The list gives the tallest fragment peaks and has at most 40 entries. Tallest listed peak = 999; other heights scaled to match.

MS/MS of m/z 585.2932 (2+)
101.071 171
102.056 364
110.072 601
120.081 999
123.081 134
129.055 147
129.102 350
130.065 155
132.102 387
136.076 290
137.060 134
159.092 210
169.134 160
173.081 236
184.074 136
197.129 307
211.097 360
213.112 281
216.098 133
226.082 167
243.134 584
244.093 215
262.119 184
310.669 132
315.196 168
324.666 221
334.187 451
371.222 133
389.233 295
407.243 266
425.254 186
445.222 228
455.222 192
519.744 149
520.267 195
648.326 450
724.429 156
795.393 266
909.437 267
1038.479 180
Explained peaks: 132.10: y1 +L; 197.13: b2 +PV; 334.19: b3 +H; 520.27: b4 +W; 648.33: b5 +Q; 324.67: b5++; 795.39: b6 +F; 909.44: b7 +N; 455.22: b7++; 1038.48: b8 +E; 519.74: b8++; 243.13: y2-H2O; 169.13: a2; 216.10: internal NE-CO; 226.08: internal NE-H2O; 244.09: internal NE; 262.12: internal FN; 101.07: immonium Q; 102.06: immonium E; 110.07: immonium H; 120.08: immonium F; 159.09: immonium W
Match: PVHWQFNEL
ID confidence: confident, 99%
PTMs: none | Calculated monoisotopic mass: 1168.5665 Da | Matched intensity: 64% | Cleavages seen: 7 of 8 | Protein: SPARC-like protein 1 (Sparcl1, P70663) | Residues: 577-585 | Protein's organism: Mus musculus | Measured neutral mass: 1168.572 Da | Order not fixed by the main ion series: P1-V2

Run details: The biological source of the sample is Mus musculus. Conditions of this sample: material: brain; strain: C57BL/KS; genotype: Lepr db/+; health: lean control; time: age 15 weeks. The peptides were analyzed without enzymatic digestion. The method of fragmentation was HCD.